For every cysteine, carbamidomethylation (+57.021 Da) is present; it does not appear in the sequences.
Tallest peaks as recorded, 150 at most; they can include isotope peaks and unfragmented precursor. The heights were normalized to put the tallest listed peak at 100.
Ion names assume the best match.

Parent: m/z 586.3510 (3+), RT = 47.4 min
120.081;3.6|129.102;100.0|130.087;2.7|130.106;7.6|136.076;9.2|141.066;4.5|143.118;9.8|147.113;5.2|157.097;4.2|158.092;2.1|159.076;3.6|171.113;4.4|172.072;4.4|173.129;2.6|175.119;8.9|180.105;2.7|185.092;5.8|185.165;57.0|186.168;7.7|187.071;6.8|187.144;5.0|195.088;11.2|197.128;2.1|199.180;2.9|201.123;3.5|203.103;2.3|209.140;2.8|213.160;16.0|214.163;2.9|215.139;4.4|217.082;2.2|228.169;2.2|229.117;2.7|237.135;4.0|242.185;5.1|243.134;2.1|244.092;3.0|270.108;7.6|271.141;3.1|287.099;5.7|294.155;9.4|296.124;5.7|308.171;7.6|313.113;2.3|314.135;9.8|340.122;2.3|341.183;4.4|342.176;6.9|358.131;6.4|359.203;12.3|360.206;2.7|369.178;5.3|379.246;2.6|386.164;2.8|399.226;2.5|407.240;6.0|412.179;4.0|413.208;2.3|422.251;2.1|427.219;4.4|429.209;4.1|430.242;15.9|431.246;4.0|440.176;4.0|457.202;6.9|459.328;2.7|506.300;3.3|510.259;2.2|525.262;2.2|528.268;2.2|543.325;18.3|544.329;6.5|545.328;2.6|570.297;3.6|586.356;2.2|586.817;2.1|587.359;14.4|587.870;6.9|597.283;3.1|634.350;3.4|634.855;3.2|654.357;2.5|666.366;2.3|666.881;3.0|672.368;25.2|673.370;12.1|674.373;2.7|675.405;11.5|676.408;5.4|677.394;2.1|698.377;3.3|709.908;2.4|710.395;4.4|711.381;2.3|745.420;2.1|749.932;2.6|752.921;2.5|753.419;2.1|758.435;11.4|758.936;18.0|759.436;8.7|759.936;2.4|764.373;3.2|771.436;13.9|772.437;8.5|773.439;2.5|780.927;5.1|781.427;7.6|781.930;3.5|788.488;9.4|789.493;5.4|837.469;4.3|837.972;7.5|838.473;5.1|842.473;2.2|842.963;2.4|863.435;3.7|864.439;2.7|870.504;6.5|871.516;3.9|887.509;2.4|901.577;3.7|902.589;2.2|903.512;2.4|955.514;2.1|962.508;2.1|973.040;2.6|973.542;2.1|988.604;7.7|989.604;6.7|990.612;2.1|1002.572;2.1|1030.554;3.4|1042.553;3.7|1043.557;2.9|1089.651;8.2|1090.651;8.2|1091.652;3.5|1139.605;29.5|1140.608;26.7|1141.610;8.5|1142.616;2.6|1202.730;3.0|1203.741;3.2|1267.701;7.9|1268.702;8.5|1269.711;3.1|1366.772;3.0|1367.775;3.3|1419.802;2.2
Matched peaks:
y1 +K: 147.113
y4 +K[Methyl]GL: 459.328
y6 +SE: 675.405
y7 +I: 788.488
y8 +L: 901.577
y9 +S: 988.604
y10 +T: 1089.651
y11 +L: 1202.730
y13^2 +SE: 709.908
y14^2 +P: 758.435
b2 +LK: 242.185
y1-18: 129.102
y1-17: 130.087
prec^3: 586.356
y1-18 isotope: 130.106
y6 isotope: 676.408
y14^2 isotope: 758.936
y14^2 2nd isotope: 759.436
y14^2 3rd isotope: 759.936
y7 isotope: 789.493
y9 isotope: 989.604
y9 2nd isotope: 990.612
y10 isotope: 1090.651
y10 2nd isotope: 1091.652
y11 isotope: 1203.741
Potential peptides:
1) LKPSELTSLISEK[Methyl]GLK	outside chance
Measured neutral mass: 1756.031 Da

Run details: Conditions of this sample: organism: Metallosphaera javensis; material: whole cells; treatment: none (host monoculture). Digest: trypsin. Spectra were recorded on Orbitrap Exploris 480 using HCD fragmentation.